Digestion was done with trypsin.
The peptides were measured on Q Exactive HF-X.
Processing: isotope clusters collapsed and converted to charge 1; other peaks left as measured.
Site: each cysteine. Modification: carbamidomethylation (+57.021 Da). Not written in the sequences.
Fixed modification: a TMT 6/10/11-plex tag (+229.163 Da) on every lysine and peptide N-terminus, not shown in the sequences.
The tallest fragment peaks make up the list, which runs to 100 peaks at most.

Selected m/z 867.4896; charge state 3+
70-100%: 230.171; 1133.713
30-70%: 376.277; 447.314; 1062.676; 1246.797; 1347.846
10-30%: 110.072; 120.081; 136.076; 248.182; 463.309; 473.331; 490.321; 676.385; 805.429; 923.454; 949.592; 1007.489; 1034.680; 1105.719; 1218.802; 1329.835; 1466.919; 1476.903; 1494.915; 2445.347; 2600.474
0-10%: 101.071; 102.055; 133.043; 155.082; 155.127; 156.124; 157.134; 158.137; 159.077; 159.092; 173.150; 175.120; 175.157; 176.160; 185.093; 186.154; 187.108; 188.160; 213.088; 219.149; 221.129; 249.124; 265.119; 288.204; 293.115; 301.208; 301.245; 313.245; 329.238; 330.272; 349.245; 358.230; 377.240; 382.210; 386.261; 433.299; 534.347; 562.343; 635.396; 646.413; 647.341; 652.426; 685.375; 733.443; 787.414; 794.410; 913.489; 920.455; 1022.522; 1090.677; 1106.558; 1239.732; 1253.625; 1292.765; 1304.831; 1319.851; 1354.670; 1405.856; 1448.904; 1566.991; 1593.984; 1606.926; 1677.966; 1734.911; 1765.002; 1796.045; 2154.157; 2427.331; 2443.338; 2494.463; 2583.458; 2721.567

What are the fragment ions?
m/z 376.277: y1
m/z 447.314: y2
m/z 562.343: y3
m/z 676.385: y4
m/z 805.429: y5
m/z 920.455: y6
m/z 1007.489: y7
m/z 1106.558: y8
m/z 1253.625: y9
m/z 1354.670: y10
m/z 377.240: b1
m/z 949.592: b5
m/z 1062.676: b6
m/z 1133.713: b7
m/z 1246.797: b8
m/z 1347.846: b9
m/z 1494.915: b10
m/z 1593.984: b11
m/z 1796.045: b13
m/z 2154.157: b16
m/z 787.414: y5-H2O
m/z 1329.835: b9-H2O
m/z 1476.903: b10-H2O
m/z 349.245: a1
m/z 1034.680: a6
m/z 1105.719: a7
m/z 1218.802: a8
m/z 1319.851: a9
m/z 1466.919: a10
m/z 2600.474: precursor
m/z 159.077: internal GT
m/z 187.108: internal VS
m/z 221.129: internal TF-CO
m/z 249.124: internal TF
m/z 102.055: imm(E)
m/z 120.081: imm(F)
m/z 230.171: whole tag

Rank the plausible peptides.
FGTKGLAITFVSDENDAK (prob. 0.99)

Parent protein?
ATP-dependent RNA helicase DDX39A (DDX39A, O00148), residues 380 to 397 (other genes whose proteins hold it: 1).

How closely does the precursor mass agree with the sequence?
Theoretical m/z 867.4895; mass error +0.1 ppm.

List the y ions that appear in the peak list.
y1, y2, y3, y4, y5, y6, y7, y8, y9 and y10.